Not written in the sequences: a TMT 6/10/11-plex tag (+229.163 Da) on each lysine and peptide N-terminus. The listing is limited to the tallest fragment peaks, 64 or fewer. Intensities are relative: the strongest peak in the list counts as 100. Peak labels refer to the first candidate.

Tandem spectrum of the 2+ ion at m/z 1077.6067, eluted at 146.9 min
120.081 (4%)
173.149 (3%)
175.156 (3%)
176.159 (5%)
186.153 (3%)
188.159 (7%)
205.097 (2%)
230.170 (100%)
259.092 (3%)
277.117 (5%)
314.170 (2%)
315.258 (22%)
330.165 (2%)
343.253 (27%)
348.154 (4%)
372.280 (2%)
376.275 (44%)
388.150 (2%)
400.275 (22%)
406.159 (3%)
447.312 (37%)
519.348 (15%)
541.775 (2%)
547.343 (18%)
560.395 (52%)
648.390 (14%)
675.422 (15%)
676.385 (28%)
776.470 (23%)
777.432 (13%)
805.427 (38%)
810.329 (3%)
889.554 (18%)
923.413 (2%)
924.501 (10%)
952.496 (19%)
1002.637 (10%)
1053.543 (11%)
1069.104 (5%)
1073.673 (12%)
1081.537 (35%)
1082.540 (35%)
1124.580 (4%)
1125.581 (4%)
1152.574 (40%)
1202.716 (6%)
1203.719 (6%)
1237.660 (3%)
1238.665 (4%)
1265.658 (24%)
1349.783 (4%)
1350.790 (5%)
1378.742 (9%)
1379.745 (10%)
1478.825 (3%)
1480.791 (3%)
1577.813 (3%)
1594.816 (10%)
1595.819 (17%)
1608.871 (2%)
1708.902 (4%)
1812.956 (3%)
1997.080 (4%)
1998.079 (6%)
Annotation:
| m/z | ion |
|---|---|
| 376.275 | y1 |
| 447.312 | y2 |
| 560.395 | y3 |
| 675.422 | y4 |
| 776.470 | y5 |
| 889.554 | y6 |
| 1002.637 | y7 |
| 1073.673 | y8 |
| 1202.716 | y9 |
| 1349.783 | y10 |
| 1478.825 | y11 |
| 343.253 | b1 |
| 400.275 | b2 |
| 547.343 | b3 |
| 676.385 | b4 |
| 805.427 | b5 |
| 952.496 | b6 |
| 1081.537 | b7 |
| 1152.574 | b8 |
| 1265.658 | b9 |
| 1378.742 | b10 |
| 1594.816 | b12 |
| 315.258 | a1 |
| 372.280 | a2 |
| 519.348 | a3 |
| 648.390 | a4 |
| 777.432 | a5 |
| 924.501 | a6 |
| 1053.543 | a7 |
| 1124.580 | a8 |
| 1237.660 | a9 |
| 205.097 | internal GF |
| 259.092 | internal EE |
| 277.117 | internal FE |
| 314.170 | internal EAL |
| 330.165 | internal LTD |
| 348.154 | internal FEA |
| 388.150 | internal FEE-18 |
| 406.159 | internal FEE |
| 120.081 | imm F |
| 230.170 | whole tag |
| 1082.540 | b7 13C |
| 1125.581 | a8 13C |
| 1203.719 | y9 13C |
| 1238.665 | a9 13C |
| 1350.790 | y10 13C |
| 1379.745 | b10 13C |
| 1595.819 | b12 13C |
Suggested sequence: LGFEEFEALLTDIAK, probability 99%
Mass error: -1.7 ppm | Explained intensity: 93% | Cleavages seen: 14 of 14 | From protein: Calpain-B (CalpB, Q9VT65) | Protein positions: 816-830 | Species: Drosophila melanogaster | Observed mass: 2153.199 Da | Order not shown by the fragments: none

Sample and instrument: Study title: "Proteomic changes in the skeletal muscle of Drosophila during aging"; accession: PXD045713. Species sampled: Drosophila melanogaster. Sample details: run type: fraction series; strain: w1118; material: thorax (skeletal muscle), male; mixed conditions: age 1 week and 8 weeks; fraction: 1. enzyme=trypsin. These are HCD spectra acquired on Orbitrap Fusion.